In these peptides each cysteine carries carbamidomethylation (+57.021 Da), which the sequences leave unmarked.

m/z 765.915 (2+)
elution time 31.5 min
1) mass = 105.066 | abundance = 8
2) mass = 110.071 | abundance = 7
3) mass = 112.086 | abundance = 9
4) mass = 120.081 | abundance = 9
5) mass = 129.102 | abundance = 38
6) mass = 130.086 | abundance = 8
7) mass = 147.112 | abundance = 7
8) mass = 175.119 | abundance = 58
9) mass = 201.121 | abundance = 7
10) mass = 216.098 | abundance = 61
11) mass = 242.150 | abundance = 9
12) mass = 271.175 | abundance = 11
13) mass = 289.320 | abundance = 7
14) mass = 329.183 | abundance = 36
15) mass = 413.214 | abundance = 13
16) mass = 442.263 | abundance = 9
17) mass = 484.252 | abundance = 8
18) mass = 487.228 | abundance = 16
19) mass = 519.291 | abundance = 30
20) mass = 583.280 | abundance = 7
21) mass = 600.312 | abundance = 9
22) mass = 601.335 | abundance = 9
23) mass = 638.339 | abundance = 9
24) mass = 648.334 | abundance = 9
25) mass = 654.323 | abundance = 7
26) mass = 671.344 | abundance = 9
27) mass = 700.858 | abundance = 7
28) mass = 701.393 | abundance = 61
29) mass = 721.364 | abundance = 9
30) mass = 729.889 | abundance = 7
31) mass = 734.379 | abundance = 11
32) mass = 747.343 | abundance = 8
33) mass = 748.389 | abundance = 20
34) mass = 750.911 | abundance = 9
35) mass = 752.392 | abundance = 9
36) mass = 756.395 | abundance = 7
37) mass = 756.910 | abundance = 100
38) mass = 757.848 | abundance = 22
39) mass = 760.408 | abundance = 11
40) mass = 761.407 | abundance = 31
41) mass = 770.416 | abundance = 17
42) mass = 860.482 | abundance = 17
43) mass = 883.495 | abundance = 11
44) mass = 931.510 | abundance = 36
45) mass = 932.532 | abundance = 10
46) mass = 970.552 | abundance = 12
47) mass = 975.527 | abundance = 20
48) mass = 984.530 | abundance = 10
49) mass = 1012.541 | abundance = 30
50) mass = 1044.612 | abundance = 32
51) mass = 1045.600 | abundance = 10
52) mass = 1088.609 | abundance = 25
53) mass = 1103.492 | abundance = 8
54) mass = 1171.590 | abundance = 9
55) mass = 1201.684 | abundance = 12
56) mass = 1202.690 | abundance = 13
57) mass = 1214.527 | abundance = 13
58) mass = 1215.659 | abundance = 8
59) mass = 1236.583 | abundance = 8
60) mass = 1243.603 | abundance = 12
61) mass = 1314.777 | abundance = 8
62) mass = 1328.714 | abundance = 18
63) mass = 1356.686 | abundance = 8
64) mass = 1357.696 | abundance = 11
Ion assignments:
175.119,y1
519.291,y5
648.334,y6
761.407,y7
860.482,y8
931.510,y9
1044.612,y10
701.393,y13++
487.228,b4
600.312,b5
671.344,b6
770.416,b7
883.495,b8
1012.541,b9
1243.603,b12
1356.686,b13
271.175,y2-NH3
583.280,b5-NH3
654.323,b6-NH3
752.392,b7-H2O
216.098,a2
1328.714,a13
756.910,p-H2O++
201.121,int SL
112.086,imm(R-NH3)
1357.696,b13 iso1
Match: ENSRIAVLESGSLR [firm, 99%]
Monoisotopic mass: 1529.8162 Da
Matched intensity: 58%
Observed mass: 1529.815 Da
Residues whose order the peaks leave open: N2-R4, S10-S12

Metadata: Frag. method: HCD. Source: synthetic peptides.